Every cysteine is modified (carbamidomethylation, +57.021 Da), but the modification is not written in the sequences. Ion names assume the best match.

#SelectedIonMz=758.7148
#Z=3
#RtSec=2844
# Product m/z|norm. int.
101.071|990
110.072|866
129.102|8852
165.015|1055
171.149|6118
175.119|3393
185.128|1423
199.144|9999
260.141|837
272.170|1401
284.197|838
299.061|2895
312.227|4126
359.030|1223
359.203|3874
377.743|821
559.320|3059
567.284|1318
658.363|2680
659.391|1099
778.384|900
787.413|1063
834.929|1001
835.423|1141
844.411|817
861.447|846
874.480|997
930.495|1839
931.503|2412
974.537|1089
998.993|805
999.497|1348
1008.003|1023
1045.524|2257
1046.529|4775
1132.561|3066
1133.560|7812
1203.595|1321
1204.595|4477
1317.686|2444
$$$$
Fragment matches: 175.119 [y1], 377.743 [y6++], 1008.003 [y17++], 260.141 [b2], 778.384 [y13-H2O++], 834.929 [y14-H2O++], 835.423 [y14-NH3++], 998.993 [y17-H2O++], 999.497 [y17-NH3++]
Best hit: MKNDVISPEFDEN[Deamidated]GRPLRR 0.25; MKN[Deamidated]DVISPEFDENGRPLRR 0.10; something unlisted 0.65

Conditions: For digestion, trypsin was used. Precursors were fragmented using HCD; instrument: Q Exactive HF.